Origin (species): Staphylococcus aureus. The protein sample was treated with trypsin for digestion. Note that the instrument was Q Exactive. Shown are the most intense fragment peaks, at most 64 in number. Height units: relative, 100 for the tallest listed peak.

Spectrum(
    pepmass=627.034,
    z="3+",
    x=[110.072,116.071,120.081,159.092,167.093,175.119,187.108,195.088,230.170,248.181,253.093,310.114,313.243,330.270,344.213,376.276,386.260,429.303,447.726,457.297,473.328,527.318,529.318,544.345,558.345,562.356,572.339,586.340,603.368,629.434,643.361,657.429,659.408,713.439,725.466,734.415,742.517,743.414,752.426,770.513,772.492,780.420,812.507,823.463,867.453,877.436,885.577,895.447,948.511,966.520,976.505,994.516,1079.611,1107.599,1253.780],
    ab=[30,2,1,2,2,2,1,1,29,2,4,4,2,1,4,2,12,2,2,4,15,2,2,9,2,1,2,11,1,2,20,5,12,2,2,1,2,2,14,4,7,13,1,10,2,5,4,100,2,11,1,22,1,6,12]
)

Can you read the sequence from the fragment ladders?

Precursor (3+) at m/z 627.034: neutral mass 1878.080 Da.

Starting from water plus a proton (19.018), the y series reads from the C-terminus:
y1 116.071: +97.053 = P
y2 473.328: +357.257 = K(+229.16)
y3 659.408: +186.080 = W
y4 772.492: +113.084 = L/I
y5 885.577: +113.085 = L/I
Intact peptide (MH+) less the final y ion: 993.51 = residues not identified by this step

In the b series, reading runs from the N-terminus and begins at a proton (1.007):
b1 344.213: +343.206 = N with the terminal +229.16
b2 457.297: +113.084 = L/I
b3 586.340: +129.043 = E
b4 643.361: +57.021 = G
b5 780.420: +137.059 = H
b6 895.447: +115.027 = D
b7 994.516: +99.069 = V
b8 1107.599: +113.083 = L/I

(+229.16)-NIEGHDVLLWK(+229.16)P, calculated mass 1878.077 Da, is the peptide that was matched. The steps do not tell L from I, so the letters chosen there are not shown by the ladders.

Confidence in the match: almost certain
What each peak is: 110.072 [H immonium], 116.071 [y1], 159.092 [W immonium], 167.093 [internal GH-CO], 195.088 [internal GH], 230.170 [cleaved tag], 253.093 [internal HD], 310.114 [internal GHD], 344.213 [b1], 429.303 [a2], 457.297 [b2], 473.328 [y2], 544.345 [internal WK(+229.16)], 558.345 [a3], 586.340 [b3], 643.361 [b4], 657.429 [internal LWK(+229.16)], 659.408 [y3], 752.426 [a5], 770.513 [internal LLWK(+229.16)], 772.492 [y4], 780.420 [b5], 867.453 [a6], 877.436 [b6-H2O], 885.577 [y5], 895.447 [b6], 966.520 [a7], 976.505 [b7-H2O], 994.516 [b7], 1079.611 [a8], 1107.599 [b8]